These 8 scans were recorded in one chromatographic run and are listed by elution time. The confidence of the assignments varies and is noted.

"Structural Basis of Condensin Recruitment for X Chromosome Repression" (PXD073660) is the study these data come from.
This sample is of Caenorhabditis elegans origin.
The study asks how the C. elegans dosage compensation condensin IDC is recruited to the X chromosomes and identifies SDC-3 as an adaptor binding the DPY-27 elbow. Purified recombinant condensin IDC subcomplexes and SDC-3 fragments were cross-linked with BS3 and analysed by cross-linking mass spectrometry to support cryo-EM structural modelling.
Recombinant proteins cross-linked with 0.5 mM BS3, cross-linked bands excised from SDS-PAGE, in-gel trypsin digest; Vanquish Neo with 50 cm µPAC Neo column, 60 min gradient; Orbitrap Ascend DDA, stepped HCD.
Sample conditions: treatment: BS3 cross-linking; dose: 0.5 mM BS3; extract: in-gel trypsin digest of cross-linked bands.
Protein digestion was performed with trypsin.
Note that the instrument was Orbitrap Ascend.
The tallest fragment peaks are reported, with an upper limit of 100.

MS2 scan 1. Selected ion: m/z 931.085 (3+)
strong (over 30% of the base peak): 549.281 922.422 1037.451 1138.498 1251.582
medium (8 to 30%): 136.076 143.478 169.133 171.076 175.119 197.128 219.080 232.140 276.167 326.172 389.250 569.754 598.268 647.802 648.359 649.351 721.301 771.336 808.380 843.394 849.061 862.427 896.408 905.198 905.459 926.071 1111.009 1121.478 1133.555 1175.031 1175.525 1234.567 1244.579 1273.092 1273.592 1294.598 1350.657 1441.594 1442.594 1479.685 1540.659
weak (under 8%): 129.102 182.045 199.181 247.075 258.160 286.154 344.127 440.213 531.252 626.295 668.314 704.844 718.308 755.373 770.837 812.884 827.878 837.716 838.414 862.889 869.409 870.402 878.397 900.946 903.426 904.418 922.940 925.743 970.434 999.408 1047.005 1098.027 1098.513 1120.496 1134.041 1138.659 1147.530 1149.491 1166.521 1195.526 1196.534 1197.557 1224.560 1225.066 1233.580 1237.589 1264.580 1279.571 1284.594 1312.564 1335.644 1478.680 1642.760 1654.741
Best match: DMPVENYDK[Carbamidomethyl]YEVLTDNC[Carbamidomethyl]VC[Carbamidomethyl]ITR - 40%; else DMPVENYD[Carbamidomethyl]KYEVLTDNC[Carbamidomethyl]VC[Carbamidomethyl]ITR - 15%; else DMPVE[Carbamidomethyl]NYDKYEVLTDNC[Carbamidomethyl]VC[Carbamidomethyl]ITR - 15%
The doubt is over which residue is modified.
Neutral mass: 2790.233 Da
Peak annotations for the leading candidate: y1 at 175.119 | y2 at 276.167 | y3 at 389.250 | y4 at 549.281 | y6 at 808.380 | y7 at 922.422 | y8 at 1037.451 | y9 at 1138.498 | y9²⁺ at 569.754 | y10 at 1251.582 | y10²⁺ at 626.295 | y11 at 1350.657 | y12 at 1479.685 | y13 at 1642.760 | y18²⁺ at 1175.031 | y19²⁺ at 1224.560 | y20²⁺ at 1273.092 | y20³⁺ at 849.061 | b2 at 247.075 | b3 at 344.127 | b9 at 1149.491 | b10 at 1312.564 | b11 at 1441.594 | b11²⁺ at 721.301 | b12 at 1540.659 | b12²⁺ at 770.837 | y7-H2O at 904.418 | y9-H2O at 1120.496 | y9-NH3 at 1121.478 | y10-H2O at 1233.580 | y10-NH3 at 1234.567 | y13-H2O²⁺ at 812.884 | y18-NH3²⁺ at 1166.521 | y20-NH3²⁺ at 1264.580 | a2 at 219.080 | PV-CO internal at 169.133 | PV internal at 197.128 | PVE internal at 326.172 | PVEN internal at 440.213 | PVENYD internal at 718.308 | immonium Y at 136.076 | y18²⁺ 13C at 1175.525 | y19²⁺ 13C at 1225.066 | y20²⁺ 13C at 1273.592 | b11 13C at 1442.594

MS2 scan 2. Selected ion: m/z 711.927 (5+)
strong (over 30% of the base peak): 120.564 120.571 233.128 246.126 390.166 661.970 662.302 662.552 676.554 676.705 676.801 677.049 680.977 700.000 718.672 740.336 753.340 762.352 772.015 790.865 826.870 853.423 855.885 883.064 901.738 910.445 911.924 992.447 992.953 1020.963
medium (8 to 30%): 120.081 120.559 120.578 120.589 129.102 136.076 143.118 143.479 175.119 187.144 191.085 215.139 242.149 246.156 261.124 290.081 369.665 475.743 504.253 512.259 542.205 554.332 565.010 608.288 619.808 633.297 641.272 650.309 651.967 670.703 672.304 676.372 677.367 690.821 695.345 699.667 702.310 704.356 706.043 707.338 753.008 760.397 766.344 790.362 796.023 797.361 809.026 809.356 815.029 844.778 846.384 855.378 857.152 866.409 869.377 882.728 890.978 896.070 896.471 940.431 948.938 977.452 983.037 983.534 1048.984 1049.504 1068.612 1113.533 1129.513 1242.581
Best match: unassigned
Neutral mass: 3554.599 Da

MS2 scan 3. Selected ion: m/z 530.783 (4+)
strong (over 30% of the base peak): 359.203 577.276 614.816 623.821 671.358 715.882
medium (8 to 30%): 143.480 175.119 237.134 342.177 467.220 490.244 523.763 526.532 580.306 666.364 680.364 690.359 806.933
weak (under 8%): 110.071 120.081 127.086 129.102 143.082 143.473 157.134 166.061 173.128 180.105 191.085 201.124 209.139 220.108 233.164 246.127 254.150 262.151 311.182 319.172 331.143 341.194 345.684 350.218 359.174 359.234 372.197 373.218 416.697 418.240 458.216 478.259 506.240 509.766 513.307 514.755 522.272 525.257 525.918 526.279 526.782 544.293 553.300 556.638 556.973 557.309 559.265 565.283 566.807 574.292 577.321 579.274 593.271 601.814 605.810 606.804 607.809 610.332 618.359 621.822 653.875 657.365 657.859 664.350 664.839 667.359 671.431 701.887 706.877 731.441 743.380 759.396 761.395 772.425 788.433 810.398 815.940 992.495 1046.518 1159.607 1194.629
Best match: VHINGC[Propionamide]HTLLSLALSMPSR - 70%
Neutral mass: 2119.103 Da
Peak annotations: y1 at 175.119 | y2 at 262.151 | y3 at 359.203 | y3²⁺ at 180.105 | y4 at 490.244 | y5 at 577.276 | y6 at 690.359 | y6²⁺ at 345.684 | y7 at 761.395 | b2 at 237.134 | b3 at 350.218 | b7²⁺ at 416.697 | b8²⁺ at 467.220 | b9 at 1046.518 | b9²⁺ at 523.763 | b10 at 1159.607 | b10²⁺ at 580.306 | b11²⁺ at 623.821 | b12²⁺ at 680.364 | b13²⁺ at 715.882 | b14²⁺ at 772.425 | b15²⁺ at 815.940 | b15³⁺ at 544.293 | y3-H2O at 341.194 | y3-NH3 at 342.177 | y5-H2O at 559.265 | y7-H2O at 743.380 | y7-H2O²⁺ at 372.197 | b8-H2O²⁺ at 458.216 | b9-H2O²⁺ at 514.755 | b11-H2O²⁺ at 614.816 | b12-H2O²⁺ at 671.358 | b13-H2O²⁺ at 706.877 | b15-H2O²⁺ at 806.933 | a2 at 209.139 | precursor-H2O⁴⁺ at 526.279 | LS-CO internal at 173.128 | LS internal at 201.124 | immonium H at 110.071

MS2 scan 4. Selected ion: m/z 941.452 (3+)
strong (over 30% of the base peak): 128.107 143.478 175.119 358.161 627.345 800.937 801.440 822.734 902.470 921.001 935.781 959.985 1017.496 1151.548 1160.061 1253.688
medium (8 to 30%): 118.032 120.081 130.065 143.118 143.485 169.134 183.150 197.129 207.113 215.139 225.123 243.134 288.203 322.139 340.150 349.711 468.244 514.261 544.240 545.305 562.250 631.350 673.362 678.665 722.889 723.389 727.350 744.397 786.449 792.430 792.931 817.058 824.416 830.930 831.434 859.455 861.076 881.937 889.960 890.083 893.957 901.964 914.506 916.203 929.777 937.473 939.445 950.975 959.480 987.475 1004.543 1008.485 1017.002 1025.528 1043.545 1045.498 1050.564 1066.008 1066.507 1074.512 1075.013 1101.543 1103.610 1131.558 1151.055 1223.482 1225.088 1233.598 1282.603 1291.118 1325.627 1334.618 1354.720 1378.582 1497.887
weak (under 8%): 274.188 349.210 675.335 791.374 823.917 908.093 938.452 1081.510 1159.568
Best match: [Acetyl]-LSDFGLDDDSDLPEFNRFPPATRR - 85%
PTMs: acetylation on the N-terminus; Molecular formula: C124H184N34O42; Share of listed intensity explained: 40%; Protein: Chromosome condensation protein dpy-27 (dpy-27, P48996); Neutral mass: 2821.334 Da; Stretches of unproven order: L1-S2, S10-D11, P13-E14, F15-F18, P19-R23
Peak annotations: y1 at 175.119 | y6²⁺ at 349.210 | y10²⁺ at 631.350 | y12²⁺ at 744.397 | y13²⁺ at 800.937 | y15²⁺ at 901.964 | y16²⁺ at 959.480 | y17²⁺ at 1017.002 | y18²⁺ at 1074.512 | y20²⁺ at 1159.568 | b2 at 243.134 | b3 at 358.161 | b5 at 562.250 | b6 at 675.335 | y13-NH3²⁺ at 792.430 | y16-NH3²⁺ at 950.975 | y17-NH3²⁺ at 1008.485 | y18-NH3²⁺ at 1066.008 | y20-NH3²⁺ at 1151.055 | y23-NH3²⁺ at 1325.627 | b2-H2O at 225.123 | b3-H2O at 340.150 | b5-H2O at 544.240 | a1 at 128.107 | a2 at 215.139 | precursor-NH3³⁺ at 935.781 | immonium F at 120.081 | y13-NH3²⁺ 13C at 792.931 | y13²⁺ 13C at 801.440 | y16²⁺ 13C at 959.985 | y18-NH3²⁺ 13C at 1066.507 | y20-NH3²⁺ 13C at 1151.548

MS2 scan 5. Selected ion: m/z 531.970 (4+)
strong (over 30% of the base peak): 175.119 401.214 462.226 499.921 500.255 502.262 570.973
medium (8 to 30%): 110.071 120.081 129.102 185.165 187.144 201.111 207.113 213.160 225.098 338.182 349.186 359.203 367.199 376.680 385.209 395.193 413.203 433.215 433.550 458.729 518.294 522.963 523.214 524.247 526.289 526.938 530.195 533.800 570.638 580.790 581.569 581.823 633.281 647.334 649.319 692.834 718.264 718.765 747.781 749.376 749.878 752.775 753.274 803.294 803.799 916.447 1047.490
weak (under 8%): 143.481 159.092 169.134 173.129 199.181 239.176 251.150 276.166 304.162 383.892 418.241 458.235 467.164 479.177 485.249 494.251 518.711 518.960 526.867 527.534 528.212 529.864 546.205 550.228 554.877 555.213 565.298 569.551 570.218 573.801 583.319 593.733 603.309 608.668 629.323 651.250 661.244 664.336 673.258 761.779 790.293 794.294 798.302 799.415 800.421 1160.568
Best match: SFHNFFDMWANSTTPER, carrying a calcium ion in place of two protons (+37.947 Da) at an undetermined site - 90%
Protein: Condensin complex subunit capg-1 (capg-1, G5EFJ4); Neutral mass: 2123.851 Da
Peak annotations: y1 at 175.119 | y2 at 304.162 | y3 at 401.214 | y3²⁺ at 201.111 | y4 at 502.262 | y5 at 603.309 | y11²⁺ at 673.258 | b5 at 633.281 | b7²⁺ at 467.164 | b10²⁺ at 661.244 | b11²⁺ at 718.264 | b12²⁺ at 761.779 | b12-H2O²⁺ at 752.775 | b13-H2O²⁺ at 803.294 | a2 at 207.113 | immonium H at 110.071 | immonium F at 120.081 | immonium W at 159.092 | b11²⁺ 13C at 718.765 | b12-H2O²⁺ 13C at 753.274 | b13-H2O²⁺ 13C at 803.799

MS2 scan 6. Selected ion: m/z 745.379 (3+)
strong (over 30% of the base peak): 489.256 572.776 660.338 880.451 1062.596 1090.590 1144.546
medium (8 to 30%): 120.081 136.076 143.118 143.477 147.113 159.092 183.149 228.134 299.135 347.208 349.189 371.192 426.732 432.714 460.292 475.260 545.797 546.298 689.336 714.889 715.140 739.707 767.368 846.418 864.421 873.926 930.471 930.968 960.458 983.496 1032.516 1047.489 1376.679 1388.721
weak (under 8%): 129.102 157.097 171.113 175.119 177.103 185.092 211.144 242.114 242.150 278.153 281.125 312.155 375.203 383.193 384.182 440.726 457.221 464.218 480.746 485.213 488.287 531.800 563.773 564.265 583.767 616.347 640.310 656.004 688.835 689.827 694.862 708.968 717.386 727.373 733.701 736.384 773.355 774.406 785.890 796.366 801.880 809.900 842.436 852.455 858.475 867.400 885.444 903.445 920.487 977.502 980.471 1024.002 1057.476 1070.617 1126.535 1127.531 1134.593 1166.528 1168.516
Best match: GLGFLQEIPIPSNWPVDAMK plus a sodium ion in place of a proton (+21.982 Da), site not determined - 90%
Protein: Condensin complex subunit capg-1 (capg-1, G5EFJ4); Neutral mass: 2233.115 Da
Peak annotations: y1 at 147.113 | y2 at 278.153 | y3 at 349.189 | y4 at 464.218 | y6 at 660.338 | y7 at 846.418 | y8 at 960.458 | y9 at 1047.489 | y10 at 1144.546 | y10²⁺ at 572.776 | y14²⁺ at 809.900 | y15²⁺ at 873.926 | y16²⁺ at 930.471 | y18²⁺ at 1032.516 | b2 at 171.113 | b3 at 228.134 | b4 at 375.203 | b5 at 488.287 | b6 at 616.347 | b7 at 767.368 | b8 at 880.451 | b9 at 977.502 | b10 at 1090.590 | b13 at 1388.721 | y1-H2O at 129.102 | y10-H2O at 1126.535 | y10-H2O²⁺ at 563.773 | y10-NH3²⁺ at 564.265 | y18-NH3²⁺ at 1024.002 | a2 at 143.118 | a4 at 347.208 | a5 at 460.292 | a8 at 852.455 | a10 at 1062.596 | precursor-NH3³⁺ at 739.707 | PS-CO internal at 157.097 | IP-CO internal at 183.149 | PS internal at 185.092 | IP internal at 211.144 | LQ internal at 242.150 | PSN-H2O internal at 281.125 | PSN internal at 299.135 | PVD internal at 312.155 | PVDA internal at 383.193 | PSNW internal at 485.213 | immonium F at 120.081 | immonium W at 159.092 | y16²⁺ 13C at 930.968

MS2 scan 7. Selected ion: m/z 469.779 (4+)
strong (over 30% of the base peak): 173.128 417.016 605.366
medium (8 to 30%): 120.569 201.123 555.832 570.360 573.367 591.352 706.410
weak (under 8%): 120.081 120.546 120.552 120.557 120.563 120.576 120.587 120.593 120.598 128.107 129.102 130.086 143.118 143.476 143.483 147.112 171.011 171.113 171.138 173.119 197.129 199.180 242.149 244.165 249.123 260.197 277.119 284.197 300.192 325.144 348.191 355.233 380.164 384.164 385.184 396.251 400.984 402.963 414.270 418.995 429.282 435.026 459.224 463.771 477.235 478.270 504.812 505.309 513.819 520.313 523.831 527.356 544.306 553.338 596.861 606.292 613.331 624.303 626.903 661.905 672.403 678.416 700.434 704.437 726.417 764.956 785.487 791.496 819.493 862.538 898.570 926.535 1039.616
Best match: TVFEFLIQLLKDK[Carbamidomethyl]PK - 85%; else TVFEFLIQLLKD[Carbamidomethyl]KPK - 5%
The doubt is over which residue is modified.
PTMs: carbamidomethylation on K13; Molecular formula: C90H146N20O23; Share of listed intensity explained: 27%; Protein: Condensin complex subunit 1 (dpy-28, Q9U2M1); Neutral mass: 1875.087 Da; Stretches of unproven order: T1-V2
Peak annotations for the leading candidate: y1 at 147.112 | y2 at 244.165 | y3 at 429.282 | y4 at 544.306 | y5 at 672.403 | y6 at 785.487 | y7 at 898.570 | y7³⁺ at 300.192 | y8²⁺ at 513.819 | y9²⁺ at 570.360 | y10²⁺ at 626.903 | y11²⁺ at 700.434 | y12²⁺ at 764.956 | b2 at 201.123 | b3 at 348.191 | b4 at 477.235 | b5 at 624.303 | y1-H2O at 129.102 | y1-NH3 at 130.086 | y8-H2O²⁺ at 504.812 | y8-NH3²⁺ at 505.309 | b4-H2O at 459.224 | b5-H2O at 606.292 | a2 at 173.128 | LIQ internal at 355.233 | immonium F at 120.081

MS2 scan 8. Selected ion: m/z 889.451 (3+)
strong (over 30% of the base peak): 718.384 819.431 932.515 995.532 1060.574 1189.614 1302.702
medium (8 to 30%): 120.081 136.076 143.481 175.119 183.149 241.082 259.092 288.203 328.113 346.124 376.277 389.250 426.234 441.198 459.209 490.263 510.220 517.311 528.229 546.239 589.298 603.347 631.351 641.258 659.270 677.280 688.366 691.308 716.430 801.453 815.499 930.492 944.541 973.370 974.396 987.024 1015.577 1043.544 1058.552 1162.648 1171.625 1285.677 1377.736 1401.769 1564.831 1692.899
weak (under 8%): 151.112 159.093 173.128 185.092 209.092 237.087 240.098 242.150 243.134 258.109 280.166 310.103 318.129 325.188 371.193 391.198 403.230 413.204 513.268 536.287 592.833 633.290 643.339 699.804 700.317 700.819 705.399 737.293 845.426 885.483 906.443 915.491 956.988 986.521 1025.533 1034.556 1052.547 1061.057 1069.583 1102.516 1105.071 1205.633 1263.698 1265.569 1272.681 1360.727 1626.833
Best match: [Acetyl]-TDSLSMPSIQYVLEQLTSNQTLR - 85%
PTMs: acetylation on the N-terminus; Molecular formula: C114H188N30O41S; Share of listed intensity explained: 66%; Protein: Condensin complex subunit dpy-26 (dpy-26, G5EGE9); Neutral mass: 2665.331 Da; Stretches of unproven order: T1-D2, P7-I9
Peak annotations: y1 at 175.119 | y2 at 288.203 | y3 at 389.250 | y4 at 517.311 | y5 at 631.351 | y6 at 718.384 | y7 at 819.431 | y8 at 932.515 | y9 at 1060.574 | y10 at 1189.614 | y11 at 1302.702 | y12 at 1401.769 | y13 at 1564.831 | y14 at 1692.899 | y17²⁺ at 995.532 | y18²⁺ at 1061.057 | b2 at 259.092 | b3 at 346.124 | b4 at 459.209 | b5 at 546.239 | b6 at 677.280 | b10 at 1102.516 | b11 at 1265.569 | y8-NH3 at 915.491 | y9-NH3 at 1043.544 | y11-NH3 at 1285.677 | y11-NH3²⁺ at 643.339 | y17-H2O²⁺ at 986.521 | y17-NH3²⁺ at 987.024 | y18-NH3²⁺ at 1052.547 | b2-H2O at 241.082 | b3-H2O at 328.113 | b4-H2O at 441.198 | b5-H2O at 528.229 | b6-H2O at 659.270 | a3 at 318.129 | PS internal at 185.092 | EQ-H2O internal at 240.098 | IQ internal at 242.150 | LE internal at 243.134 | EQ internal at 258.109 | LEQ internal at 371.193 | QYV internal at 391.198 | PSIQ internal at 426.234 | PSIQY internal at 589.298 | PSIQYV internal at 688.366 | immonium Y at 136.076